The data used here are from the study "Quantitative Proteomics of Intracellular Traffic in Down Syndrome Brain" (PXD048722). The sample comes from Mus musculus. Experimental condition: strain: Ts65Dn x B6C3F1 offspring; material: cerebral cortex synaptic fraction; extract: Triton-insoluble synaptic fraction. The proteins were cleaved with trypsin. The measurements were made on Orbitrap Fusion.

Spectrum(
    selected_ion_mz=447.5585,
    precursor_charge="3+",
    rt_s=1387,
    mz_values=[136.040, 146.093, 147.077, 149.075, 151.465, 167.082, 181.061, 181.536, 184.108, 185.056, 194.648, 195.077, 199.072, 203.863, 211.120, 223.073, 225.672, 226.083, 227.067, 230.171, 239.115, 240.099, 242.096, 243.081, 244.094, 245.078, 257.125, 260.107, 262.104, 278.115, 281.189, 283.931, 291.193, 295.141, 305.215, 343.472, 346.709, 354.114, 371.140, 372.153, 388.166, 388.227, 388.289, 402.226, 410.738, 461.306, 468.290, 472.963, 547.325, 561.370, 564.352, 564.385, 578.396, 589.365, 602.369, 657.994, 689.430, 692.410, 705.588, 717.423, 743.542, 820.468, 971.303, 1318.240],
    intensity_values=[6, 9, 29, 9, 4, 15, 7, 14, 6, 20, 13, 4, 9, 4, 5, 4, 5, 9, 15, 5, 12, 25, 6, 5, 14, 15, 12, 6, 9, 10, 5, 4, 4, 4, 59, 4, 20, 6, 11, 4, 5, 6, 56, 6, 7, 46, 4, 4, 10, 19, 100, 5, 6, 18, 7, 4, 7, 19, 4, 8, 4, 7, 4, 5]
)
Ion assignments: 147.08 [y1], 262.10 [y2], 564.35 [b2], 692.41 [b3], 346.71 [b3^2+], 820.47 [b4], 410.74 [b4^2+], 244.09 [y2-18], 245.08 [y2-17], 372.15 [y3-18], 547.33 [b2-17], 402.23 [b4-17^2+], 388.17 [internal QQM], 689.43 [internal K(tmtpro)QQ], 305.22 [tag ion]
Proposed peptide: MK(tmtpro)QQMQDQ
Reliability: 0.98
Chemical formula: C48[13C]7H94N14[15N]2O18S2
Calculated monoisotopic mass: 1339.6549 Da
Error: -0.9 ppm
Explained intensity: 40%
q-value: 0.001
Species: Mus musculus
Precursor neutral mass: 1339.654 Da